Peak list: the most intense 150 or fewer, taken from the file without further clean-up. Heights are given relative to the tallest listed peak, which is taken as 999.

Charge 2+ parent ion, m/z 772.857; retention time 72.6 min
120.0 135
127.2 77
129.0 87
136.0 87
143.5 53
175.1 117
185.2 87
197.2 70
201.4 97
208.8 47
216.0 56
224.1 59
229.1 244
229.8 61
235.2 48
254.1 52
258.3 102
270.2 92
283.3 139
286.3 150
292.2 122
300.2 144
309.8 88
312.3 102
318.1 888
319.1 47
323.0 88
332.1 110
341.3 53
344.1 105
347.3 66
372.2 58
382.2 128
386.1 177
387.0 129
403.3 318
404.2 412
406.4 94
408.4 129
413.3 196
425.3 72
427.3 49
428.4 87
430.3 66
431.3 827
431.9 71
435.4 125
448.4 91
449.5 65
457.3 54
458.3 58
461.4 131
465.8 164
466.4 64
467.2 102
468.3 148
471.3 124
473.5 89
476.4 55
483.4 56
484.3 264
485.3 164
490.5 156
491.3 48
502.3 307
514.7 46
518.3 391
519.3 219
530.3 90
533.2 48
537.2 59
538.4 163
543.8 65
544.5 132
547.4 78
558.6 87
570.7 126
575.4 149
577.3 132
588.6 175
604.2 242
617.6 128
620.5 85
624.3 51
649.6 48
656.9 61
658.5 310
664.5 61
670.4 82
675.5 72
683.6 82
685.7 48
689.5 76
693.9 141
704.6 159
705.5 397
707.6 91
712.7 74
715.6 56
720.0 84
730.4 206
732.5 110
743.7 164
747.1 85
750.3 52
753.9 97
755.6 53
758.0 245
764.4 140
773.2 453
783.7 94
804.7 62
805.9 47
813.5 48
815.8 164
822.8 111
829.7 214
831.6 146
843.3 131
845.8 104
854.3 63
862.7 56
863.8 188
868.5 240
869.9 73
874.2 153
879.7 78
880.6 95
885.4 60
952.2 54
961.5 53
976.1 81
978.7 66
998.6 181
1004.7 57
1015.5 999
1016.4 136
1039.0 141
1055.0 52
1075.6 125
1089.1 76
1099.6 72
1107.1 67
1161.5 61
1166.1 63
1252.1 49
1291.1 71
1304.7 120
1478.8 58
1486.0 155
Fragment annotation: 604.2 = y5, 705.5 = y6 +T, 868.5 = y7 +Y, 1015.5 = y8 +F, 318.1 = b3 +SDD, 431.3 = b4 +L, 530.3 = b5 +V, 185.2 = b2-H2O, 300.2 = b3-H2O, 413.3 = b4-H2O, 403.3 = a4, 502.3 = a5, 175.1 = a2 or y1, 120.0 = imm. F, 1016.4 = y8 isotope
Potential peptides:
* SDDLVFYTNPMSR (0.99)
Formula: C67H101N17O23S; Explained intensity: 26%; Cleavages seen: 6 of 12; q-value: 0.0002; Stretches of unproven order: S1-D3, N9-R13

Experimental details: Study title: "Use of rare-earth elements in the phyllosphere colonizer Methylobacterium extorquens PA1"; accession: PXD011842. The sample comes from Methylorubrum extorquens PA1. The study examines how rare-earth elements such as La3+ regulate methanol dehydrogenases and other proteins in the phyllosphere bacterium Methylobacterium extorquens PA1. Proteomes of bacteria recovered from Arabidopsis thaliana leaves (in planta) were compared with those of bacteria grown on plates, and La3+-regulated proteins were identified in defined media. Sample details: strain: PA1; material: bacterial cells. Proteins were digested with trypsin. Instrument: Orbitrap Fusion; fragmentation: HCD. The fragment scans are low resolution (about ±0.5 m/z).